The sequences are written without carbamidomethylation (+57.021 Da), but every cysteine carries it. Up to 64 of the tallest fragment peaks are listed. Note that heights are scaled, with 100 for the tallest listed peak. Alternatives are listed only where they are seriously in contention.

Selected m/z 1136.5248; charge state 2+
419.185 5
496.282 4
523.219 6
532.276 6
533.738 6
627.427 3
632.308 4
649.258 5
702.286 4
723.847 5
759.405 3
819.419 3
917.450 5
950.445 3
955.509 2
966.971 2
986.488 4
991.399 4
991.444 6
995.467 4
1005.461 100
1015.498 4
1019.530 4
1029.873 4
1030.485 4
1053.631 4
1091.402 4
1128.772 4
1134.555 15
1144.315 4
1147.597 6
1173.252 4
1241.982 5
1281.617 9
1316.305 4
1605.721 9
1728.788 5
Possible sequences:
* YVPSDSNDIFDIM(ox)NLLEDR (confidence 90%)
Observed mass: 2271.035 Da
Stretches of unproven order: Y1-V2, P3-I9, I12-M13, N14-L15, E17-R19
Fragment assignments: 1005.461 y17++, 1134.555 y9+, 1281.617 y10+, 532.276 y4+, 991.444 b9+, 419.185 y3+, 1019.530 y8+, 632.308 y10-H2O++, 759.405 y6+

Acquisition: The sample was sourced from Arabidopsis thaliana. Sample conditions: extract: IgG bead affinity purification, in-gel tryptic digest. The proteins were cleaved with trypsin. For these measurements the instrument was maXis.